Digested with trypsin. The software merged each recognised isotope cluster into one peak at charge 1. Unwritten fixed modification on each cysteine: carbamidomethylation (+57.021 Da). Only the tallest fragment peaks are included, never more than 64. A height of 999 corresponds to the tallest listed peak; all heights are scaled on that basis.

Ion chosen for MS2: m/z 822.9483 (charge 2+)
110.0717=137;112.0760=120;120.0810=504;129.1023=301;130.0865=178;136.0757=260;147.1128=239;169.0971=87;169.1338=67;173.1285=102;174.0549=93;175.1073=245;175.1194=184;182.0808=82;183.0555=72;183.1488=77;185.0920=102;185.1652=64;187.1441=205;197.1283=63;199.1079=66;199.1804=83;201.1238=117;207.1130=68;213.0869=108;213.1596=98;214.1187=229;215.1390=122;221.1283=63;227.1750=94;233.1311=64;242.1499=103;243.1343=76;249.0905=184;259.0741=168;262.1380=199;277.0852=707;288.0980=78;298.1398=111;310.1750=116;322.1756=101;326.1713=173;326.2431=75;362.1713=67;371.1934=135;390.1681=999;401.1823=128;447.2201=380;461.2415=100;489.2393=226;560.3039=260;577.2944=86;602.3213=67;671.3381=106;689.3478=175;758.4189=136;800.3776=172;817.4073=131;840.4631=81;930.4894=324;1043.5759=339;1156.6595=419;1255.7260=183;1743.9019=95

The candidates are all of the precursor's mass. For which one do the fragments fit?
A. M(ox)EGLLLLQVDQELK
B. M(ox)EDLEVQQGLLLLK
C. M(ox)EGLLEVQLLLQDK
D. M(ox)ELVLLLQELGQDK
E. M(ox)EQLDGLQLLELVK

D.

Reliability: 99%
Labelled peaks: 129.1023 is y(1)-H2O; 130.0865 is y(1)-NH3; 147.1128 is y(1); 185.1652 is int LV-CO; 199.1804 is int LL-CO; 213.0869 is b(2)-CH4SO; 213.1596 is int LV; 215.1390 is int EL-CO; 227.1750 is int LL; 242.1499 is int LQ; 243.1343 is int EL; 249.0905 is a(2); 259.0741 is b(2)-H2O; 262.1380 is y(2); 277.0852 is b(2); 326.1713 is b(3)-CH4SO; 326.2431 is int LVL; 362.1713 is a(3); 371.1934 is int LQE; 390.1681 is b(3); 447.2201 is y(4); 461.2415 is a(4); 489.2393 is b(4); 560.3039 is y(5); 602.3213 is b(5); 671.3381 is y(6)-H2O; 689.3478 is y(6); 800.3776 is y(7)-NH3; 817.4073 is y(7); 930.4894 is y(8); 1043.5759 is y(9); 1156.6595 is y(10); 1255.7260 is y(11)